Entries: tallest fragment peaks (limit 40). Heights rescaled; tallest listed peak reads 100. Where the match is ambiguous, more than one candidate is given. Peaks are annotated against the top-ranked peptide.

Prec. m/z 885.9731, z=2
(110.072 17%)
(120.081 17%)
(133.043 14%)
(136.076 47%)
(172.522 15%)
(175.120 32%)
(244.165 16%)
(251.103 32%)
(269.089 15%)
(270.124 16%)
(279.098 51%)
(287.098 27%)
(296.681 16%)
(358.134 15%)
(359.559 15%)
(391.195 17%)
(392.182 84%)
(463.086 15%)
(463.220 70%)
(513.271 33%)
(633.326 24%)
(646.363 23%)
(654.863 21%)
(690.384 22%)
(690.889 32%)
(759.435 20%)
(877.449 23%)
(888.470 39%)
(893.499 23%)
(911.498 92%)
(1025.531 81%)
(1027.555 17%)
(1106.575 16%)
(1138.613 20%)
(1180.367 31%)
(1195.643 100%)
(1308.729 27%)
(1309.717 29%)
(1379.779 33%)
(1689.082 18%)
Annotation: [(110.072, "H immonium"), (136.076, "Y immonium"), (175.120, "y1"), (251.103, "a2"), (279.098, "b2"), (391.195, "y3"), (392.182, "b3"), (463.220, "b4"), (513.271, "y9++"), (633.326, "b6"), (646.363, "y6"), (654.863, "y12++"), (690.384, "y13++"), (690.889, "b13++"), (759.435, "y7"), (877.449, "parent-NH3++"), (888.470, "y8"), (1025.531, "y9"), (1138.613, "y10"), (1195.643, "y11"), (1308.729, "y12"), (1379.779, "y13")]
Rank 1: DYLAIGIHELAAISER (almost certain)
Modified residues: none | Chemical formula: C79H127N21O25 | Theoretical neutral mass: 1769.9312 Da | Precursor error: +0.3 ppm | Backbone bonds with an ion: 11 of 15 | Organism: Homo sapiens

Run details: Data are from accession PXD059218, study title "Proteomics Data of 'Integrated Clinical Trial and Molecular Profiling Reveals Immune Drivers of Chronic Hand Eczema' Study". The analysed material came from Homo sapiens. Experimental condition: material: skin. Cleavage enzyme: trypsin. Note that the data were acquired on Orbitrap Exploris 480 with HCD fragmentation.